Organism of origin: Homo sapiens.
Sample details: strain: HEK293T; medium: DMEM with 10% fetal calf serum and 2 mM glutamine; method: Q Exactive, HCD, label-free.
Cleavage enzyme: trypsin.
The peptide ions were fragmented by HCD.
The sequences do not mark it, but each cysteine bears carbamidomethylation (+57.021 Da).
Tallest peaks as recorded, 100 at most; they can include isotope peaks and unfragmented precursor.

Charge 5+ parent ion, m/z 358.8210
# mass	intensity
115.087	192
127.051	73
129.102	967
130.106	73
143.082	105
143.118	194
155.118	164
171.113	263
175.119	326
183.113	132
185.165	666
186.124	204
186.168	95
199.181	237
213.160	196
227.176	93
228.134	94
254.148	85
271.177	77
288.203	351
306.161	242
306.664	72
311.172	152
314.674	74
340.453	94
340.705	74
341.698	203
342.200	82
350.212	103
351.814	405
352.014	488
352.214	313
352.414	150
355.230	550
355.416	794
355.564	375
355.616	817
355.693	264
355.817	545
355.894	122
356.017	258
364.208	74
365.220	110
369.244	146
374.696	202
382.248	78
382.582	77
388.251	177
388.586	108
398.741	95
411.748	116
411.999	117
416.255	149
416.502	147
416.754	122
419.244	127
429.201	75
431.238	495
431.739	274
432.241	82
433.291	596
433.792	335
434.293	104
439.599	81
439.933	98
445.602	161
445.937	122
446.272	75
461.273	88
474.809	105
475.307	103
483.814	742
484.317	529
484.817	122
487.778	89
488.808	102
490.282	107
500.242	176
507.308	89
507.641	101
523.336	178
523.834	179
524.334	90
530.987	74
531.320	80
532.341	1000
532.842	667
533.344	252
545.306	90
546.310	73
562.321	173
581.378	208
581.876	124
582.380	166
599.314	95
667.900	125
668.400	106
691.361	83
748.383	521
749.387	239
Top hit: KAAGKGDVPTKRPPVLR
Est. probability: 0.99
Competing matches: n/a
Modified residues: none | Elemental formula: C79H140N26O21 | Error: -0.0 ppm | Matched intensity: 53% | Backbone bonds with an ion: 11 of 16 | Protein match: Large ribosomal subunit protein eL8 (RPL7A, P62424) | Species: Homo sapiens | Measured neutral mass: 1789.069 Da
Fragment annotation: y9 2+ 532.341, precursor-NH3 5+ isotope 355.616, precursor-NH3 5+ 355.416, y8 2+ 483.814, y9 2+ isotope 532.842, y7 2+ 433.291, y9 3+ 355.230, precursor-NH3 5+ 2nd isotope 355.817, y8 2+ isotope 484.317, y9 3+ isotope 355.564, y2 288.203, y7 2+ isotope 433.792, y1 175.119, b8-NH3 2+ 355.693, precursor-NH3 5+ 3rd isotope 356.017, y9 2+ 2nd isotope 533.344, b7-NH3 2+ 306.161, y5 581.378, y9-H2O 2+ isotope 523.834, y9-H2O 2+ 523.336, y10 3+ 388.251, y12 3+ 445.602, b4-NH3 311.172, y6 2+ 369.244, b2-NH3 183.113, y12 2+ 667.900, y8 2+ 2nd isotope 484.817, y12 3+ isotope 445.937, y10 3+ isotope 388.586, y12 2+ isotope 668.400, y8-H2O 2+ 474.809, y7 2+ 2nd isotope 434.293, y8-H2O 2+ isotope 475.307, y14 3+ isotope 507.641, y9-H2O 2+ 2nd isotope 524.334, y14 3+ 507.308, b3-NH3 254.148, y15 3+ isotope 531.320, b3 271.177, y12 3+ 2nd isotope 446.272, y15 3+ 530.987, b7 2+ 314.674, b8 2+ 364.208, b7-NH3 2+ isotope 306.664
Likely interfering peptide: VLLGETGKEK, charge 3, m/z 358.54; its peaks: b2 213.160, y4 461.273, y5 562.321, y6 691.361, y7 748.383